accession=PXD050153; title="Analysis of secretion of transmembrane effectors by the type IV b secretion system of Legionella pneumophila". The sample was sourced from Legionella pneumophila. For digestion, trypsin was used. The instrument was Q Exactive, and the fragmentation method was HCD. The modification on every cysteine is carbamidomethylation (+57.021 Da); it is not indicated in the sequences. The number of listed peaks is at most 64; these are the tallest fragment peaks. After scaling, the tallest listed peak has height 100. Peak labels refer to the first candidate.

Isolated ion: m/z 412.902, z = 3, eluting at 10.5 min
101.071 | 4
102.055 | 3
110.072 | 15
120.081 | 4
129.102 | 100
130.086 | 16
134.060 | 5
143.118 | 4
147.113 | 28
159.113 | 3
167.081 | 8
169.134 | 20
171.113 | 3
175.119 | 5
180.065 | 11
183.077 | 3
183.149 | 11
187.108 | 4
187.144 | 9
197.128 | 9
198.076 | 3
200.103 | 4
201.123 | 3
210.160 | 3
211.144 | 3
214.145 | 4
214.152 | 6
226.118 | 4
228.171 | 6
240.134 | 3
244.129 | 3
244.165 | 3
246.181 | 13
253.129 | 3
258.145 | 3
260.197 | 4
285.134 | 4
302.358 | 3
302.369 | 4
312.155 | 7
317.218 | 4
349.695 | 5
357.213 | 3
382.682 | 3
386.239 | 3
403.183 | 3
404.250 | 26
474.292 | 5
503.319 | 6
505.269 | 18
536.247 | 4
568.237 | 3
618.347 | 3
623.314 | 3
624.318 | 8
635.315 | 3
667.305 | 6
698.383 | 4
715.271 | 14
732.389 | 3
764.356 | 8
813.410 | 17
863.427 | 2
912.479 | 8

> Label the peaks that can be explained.
102.055 -> imm(E) | 110.072 -> imm(H) | 129.102 -> y_1-H2O | 130.086 -> y_1-NH3 | 147.113 -> y_1 | 210.160 -> b_2-H2O | 211.144 -> b_2-NH3 | 228.171 -> b_2 | 246.181 -> y_2 | 312.155 -> internal PVD | 349.695 -> y_6++ | 357.213 -> y_3-H2O | 474.292 -> y_4 | 505.269 -> y_9++ | 536.247 -> internal PVDSH | 635.315 -> internal PVDSHV | 698.383 -> y_6 | 813.410 -> y_7 | 912.479 -> y_8

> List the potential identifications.
KVPVDSHVEVK, 0.99

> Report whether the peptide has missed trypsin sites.
Cleavage did not occur after K1; the total is 1.

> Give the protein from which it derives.
ATP-dependent zinc metalloprotease FtsH (ftsH, A0AAN5T7W4), residues 341 to 351.

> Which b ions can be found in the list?
b2.

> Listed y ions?
y1, y2, y4, y6, y7, y8 and y9.